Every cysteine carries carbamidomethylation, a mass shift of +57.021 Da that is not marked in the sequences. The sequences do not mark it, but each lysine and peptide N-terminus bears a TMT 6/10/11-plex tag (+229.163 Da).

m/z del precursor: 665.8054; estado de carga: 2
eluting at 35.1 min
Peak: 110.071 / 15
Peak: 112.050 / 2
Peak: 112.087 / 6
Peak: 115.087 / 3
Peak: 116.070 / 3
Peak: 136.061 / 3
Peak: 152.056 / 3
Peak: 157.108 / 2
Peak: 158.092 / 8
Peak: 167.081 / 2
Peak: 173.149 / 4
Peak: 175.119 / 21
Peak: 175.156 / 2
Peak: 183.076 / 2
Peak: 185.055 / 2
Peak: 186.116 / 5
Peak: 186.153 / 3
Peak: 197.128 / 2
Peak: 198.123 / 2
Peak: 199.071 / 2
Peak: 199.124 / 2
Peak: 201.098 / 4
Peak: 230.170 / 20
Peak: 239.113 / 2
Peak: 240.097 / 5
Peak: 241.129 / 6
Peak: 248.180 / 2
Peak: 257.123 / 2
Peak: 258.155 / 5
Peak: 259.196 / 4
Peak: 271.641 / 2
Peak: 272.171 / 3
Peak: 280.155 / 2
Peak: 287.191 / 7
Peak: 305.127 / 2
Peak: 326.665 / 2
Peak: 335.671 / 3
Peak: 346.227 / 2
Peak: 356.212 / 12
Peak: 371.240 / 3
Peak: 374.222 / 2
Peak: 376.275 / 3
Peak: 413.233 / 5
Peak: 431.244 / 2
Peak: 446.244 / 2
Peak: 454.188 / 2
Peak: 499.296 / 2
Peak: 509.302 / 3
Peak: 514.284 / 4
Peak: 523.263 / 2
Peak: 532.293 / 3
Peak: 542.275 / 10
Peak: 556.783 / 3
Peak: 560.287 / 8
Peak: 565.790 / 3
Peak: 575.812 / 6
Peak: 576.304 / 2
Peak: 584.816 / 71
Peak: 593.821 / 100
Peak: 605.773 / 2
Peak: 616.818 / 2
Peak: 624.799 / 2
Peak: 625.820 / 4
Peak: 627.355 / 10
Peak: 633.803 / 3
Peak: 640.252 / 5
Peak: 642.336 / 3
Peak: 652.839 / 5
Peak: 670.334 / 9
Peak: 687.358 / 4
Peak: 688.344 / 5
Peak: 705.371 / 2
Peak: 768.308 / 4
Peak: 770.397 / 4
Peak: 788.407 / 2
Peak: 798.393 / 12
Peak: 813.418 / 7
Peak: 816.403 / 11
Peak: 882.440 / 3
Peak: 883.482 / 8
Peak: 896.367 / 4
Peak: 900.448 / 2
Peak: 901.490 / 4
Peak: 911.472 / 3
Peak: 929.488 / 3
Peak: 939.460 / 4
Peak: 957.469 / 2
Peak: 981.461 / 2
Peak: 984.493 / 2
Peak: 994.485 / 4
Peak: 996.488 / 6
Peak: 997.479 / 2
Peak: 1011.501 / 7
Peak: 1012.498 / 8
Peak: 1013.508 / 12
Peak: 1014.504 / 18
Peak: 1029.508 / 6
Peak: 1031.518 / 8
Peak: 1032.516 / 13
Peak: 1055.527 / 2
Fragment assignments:
- imm R-NH3, 112.087
- y1-H2O, 157.108
- y1-NH3, 158.092
- y1, 175.119
- intact tag, 230.170
- y2-CH4SO, 258.155
- a1, 259.196
- b1, 287.191
- y2-NH3, 305.127
- b2-H3PO4, 356.212
- y3-CH4SO, 371.240
- b3-H3PO4, 413.233
- b2, 454.188
- y4-CH4SO, 499.296
- b4-H3PO4, 542.275
- prec-H3PO4^2, 616.818
- y5-CH4SO, 627.355
- prec-CH4SO^2, 633.803
- b4, 640.252
- b5-H3PO4, 670.334
- b5, 768.308
- b6-H3PO4, 798.393
- y7-CH4SO, 813.418
- b6, 896.367
- b7-H3PO4, 911.472
Sequences that fit:
* GS[+79.9663]GEQQIM[+15.9949]R [very strong, 99%]
Modified residues: phosphorylation on S2 and oxidation on M8
Chemical formula: C47[13C]4H89N15[15N]O21PS
Precursor mass error: +0.9 ppm
Bonds covered: 6 of 8
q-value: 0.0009
Protein match: Sushi domain-containing protein 5 (SUSD5, O60279)
Taxon: Homo sapiens
Order taken from the database: G3-E4, I7-M8

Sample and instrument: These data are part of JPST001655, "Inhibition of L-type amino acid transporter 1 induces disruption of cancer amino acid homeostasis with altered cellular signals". Source organism: Homo sapiens. Sample conditions: material: biliary tract cancer cells; strain: KKU-100; time: 15 min; extract: Fe(III)-IMAC phosphopeptide enrichment. Proteolysis was carried out with trypsin. Instrument used: Q Exactive.